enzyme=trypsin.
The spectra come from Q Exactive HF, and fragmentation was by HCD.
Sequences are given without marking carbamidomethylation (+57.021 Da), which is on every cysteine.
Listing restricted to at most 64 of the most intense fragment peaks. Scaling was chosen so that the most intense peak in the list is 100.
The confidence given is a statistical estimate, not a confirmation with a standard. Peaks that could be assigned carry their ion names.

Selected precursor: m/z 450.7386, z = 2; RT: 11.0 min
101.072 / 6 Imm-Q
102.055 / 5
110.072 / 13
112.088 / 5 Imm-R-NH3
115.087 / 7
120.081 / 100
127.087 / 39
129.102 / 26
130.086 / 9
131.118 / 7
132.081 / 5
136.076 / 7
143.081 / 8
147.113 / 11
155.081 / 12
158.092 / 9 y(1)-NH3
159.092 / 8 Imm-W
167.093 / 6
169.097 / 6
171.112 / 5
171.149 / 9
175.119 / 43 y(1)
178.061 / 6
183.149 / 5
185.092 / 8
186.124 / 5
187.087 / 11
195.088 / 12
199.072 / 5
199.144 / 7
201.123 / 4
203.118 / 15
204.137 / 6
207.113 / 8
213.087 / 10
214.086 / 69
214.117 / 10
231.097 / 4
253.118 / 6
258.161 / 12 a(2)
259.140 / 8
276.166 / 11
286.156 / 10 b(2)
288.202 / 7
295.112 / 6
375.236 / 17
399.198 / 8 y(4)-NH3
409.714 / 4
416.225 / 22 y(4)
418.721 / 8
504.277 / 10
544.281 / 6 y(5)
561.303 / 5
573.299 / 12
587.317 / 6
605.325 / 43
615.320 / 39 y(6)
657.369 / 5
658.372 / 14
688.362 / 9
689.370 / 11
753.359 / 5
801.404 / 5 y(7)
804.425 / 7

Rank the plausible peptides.
VWAQPGSR
Certainty: 98%
Alternative assignments: n/a

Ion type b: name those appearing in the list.
b2.

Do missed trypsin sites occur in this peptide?
No site was missed.

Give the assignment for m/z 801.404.
The peak at m/z 801.404 is assigned to y(7), which represents the last 7 residues (WAQPGSR), charge 1+.